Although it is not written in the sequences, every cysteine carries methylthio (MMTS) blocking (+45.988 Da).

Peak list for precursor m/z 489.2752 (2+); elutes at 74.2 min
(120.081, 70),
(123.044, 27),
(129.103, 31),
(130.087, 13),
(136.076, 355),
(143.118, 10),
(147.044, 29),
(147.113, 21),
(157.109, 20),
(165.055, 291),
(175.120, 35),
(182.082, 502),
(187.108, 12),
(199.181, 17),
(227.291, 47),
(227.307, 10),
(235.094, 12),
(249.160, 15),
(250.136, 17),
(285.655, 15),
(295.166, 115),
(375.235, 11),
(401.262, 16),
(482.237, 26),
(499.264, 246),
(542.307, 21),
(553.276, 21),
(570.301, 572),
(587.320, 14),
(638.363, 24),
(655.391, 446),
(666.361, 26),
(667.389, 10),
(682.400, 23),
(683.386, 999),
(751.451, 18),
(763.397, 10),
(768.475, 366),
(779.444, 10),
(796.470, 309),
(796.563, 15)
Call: RNLDALLY
Confidence: 99%
Mods: none
Elemental formula: C44H72N12O13
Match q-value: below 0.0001
Neutral mass: 976.536 Da
Assigned peaks:
- 683.386: b6
- 570.301: b5
- 182.082: y1
- 655.391: a6
- 768.475: a7
- 136.076: Imm-Y
- 796.470: b7
- 499.264: b4
- 295.166: y2
- 482.237: b4-NH3
- 666.361: b6-NH3
- 553.276: b5-NH3
- 542.307: a5
- 250.136: b4++
- 285.655: b5++
- 779.444: b7-NH3

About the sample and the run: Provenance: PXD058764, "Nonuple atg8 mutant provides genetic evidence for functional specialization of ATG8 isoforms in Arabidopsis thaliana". Sampled organism(s): Arabidopsis thaliana. Seedlings in ½ MS or nitrogen-free ½ MS overnight, 50 µM biotin 1 h; streptavidin pull-down, on-bead trypsin digestion; nanoLC C18 120 min gradient, Orbitrap Exploris 480 DDA with FAIMS (CV −45/−60/−75 V). Sample details: strain: Col-0; material: seedlings, 7-day-old; extract: streptavidin pull-down of biotinylated proteins, on-bead trypsin digest. The protein sample was treated with trypsin for digestion. Acquisition details: instrument Orbitrap Exploris 480, fragmentation HCD.